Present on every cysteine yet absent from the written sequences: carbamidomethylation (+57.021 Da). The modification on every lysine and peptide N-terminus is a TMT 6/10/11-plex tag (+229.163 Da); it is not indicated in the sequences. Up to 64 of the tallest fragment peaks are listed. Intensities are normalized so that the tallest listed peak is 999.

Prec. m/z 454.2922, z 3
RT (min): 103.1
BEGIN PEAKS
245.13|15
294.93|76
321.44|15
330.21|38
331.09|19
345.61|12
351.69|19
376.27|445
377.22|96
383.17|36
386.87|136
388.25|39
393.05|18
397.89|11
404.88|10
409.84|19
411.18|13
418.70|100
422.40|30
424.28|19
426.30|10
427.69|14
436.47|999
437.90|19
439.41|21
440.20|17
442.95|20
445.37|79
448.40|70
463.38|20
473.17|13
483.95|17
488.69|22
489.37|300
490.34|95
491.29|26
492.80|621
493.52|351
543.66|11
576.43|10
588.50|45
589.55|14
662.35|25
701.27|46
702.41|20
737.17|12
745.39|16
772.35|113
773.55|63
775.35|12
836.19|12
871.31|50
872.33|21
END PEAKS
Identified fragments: 376.27 [y(1) +K], 489.37 [y(2) +L], 588.50 [y(3) +V], 294.93 [y(3)++], 436.47 [y(6)++ +ILG], 493.52 [b(7)++], 448.40 [parent-H2O+++], 377.22 [y(1) iso1], 589.55 [y(3) iso1]
Proposed peptide: EMILGVLK
Probability: 55%
Also possible: LSDGVAVLK via the M+1 peak [10%]; something else [35%]
More than one peptide fits the precursor and some of the fragments.
Neutral mass: 1359.855 Da

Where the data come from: Biological source: Homo sapiens. Recorded for this sample: run type: fraction series; material: hiPSC-derived pancreatic endocrine cells and adult pancreatic islets (mixed in TMT pool); extract: basic pH reversed-phase peptide fraction. The protease used was trypsin. MS instrument: Orbitrap Fusion | fragmentation: CID. Fragments were measured at unit resolution, so match them within 0.5 m/z.